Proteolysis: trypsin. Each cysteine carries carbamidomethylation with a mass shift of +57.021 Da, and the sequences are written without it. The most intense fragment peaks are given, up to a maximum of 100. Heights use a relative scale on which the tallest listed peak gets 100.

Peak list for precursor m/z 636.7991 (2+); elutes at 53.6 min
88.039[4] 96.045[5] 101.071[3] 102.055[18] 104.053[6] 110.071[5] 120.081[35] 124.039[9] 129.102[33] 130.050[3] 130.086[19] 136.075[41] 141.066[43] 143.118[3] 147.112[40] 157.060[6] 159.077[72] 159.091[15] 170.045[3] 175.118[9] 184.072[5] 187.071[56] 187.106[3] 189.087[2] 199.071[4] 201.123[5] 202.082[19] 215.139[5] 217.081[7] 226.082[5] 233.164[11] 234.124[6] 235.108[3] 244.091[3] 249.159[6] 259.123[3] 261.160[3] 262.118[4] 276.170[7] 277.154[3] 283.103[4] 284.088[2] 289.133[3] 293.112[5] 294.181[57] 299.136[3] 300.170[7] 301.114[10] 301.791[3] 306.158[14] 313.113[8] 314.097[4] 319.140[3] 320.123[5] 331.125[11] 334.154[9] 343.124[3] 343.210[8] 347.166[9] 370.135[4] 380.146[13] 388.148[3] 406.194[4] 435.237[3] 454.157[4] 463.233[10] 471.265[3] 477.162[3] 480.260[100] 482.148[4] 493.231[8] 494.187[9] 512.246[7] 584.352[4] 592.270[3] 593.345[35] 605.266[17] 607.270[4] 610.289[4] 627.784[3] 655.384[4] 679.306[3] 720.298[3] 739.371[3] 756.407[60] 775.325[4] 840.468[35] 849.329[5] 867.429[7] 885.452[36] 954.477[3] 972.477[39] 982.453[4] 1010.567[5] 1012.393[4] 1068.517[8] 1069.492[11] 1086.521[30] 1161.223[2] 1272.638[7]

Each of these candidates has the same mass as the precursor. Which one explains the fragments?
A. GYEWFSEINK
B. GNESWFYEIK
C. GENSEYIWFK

C fits best. Matched b and y ion counts: 2 for A, 5 for B and 11 for C.

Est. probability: 99%
What each peak is:
- imm(E), 102.055
- imm(F), 120.081
- y1-H2O+, 129.102
- y1-NH3+, 130.086
- imm(Y), 136.075
- y1+, 147.112
- a2+, 159.077
- imm(W), 159.091
- internal NS-H2O, 184.072
- b2+, 187.071
- internal SE-CO, 189.087
- internal SE-H2O, 199.071
- internal NS, 202.082
- internal SE, 217.081
- internal EN-H2O, 226.082
- internal EN, 244.091
- y2-H2O+, 276.170
- y2-NH3+, 277.154
- b3-H2O+, 283.103
- b3-NH3+, 284.088
- internal EY, 293.112
- y2+, 294.181
- internal IW, 300.170
- b3+, 301.114
- internal WF-CO, 306.158
- internal ENS-H2O, 313.113
- internal ENS, 331.125
- internal WF, 334.154
- b4-H2O+, 370.135
- internal SEY, 380.146
- b4+, 388.148
- internal EYI, 406.194
- y3-NH3+, 463.233
- y3+, 480.260
- internal SEYI, 493.231
- internal NSEY, 494.187
- y4+, 593.345
- y5+, 756.407
- b7-H2O+, 775.325
- y6+, 885.452
- y7-H2O+, 954.477
- y7+, 972.477
- y8-H2O+, 1068.517
- y8-NH3+, 1069.492
- y8+, 1086.521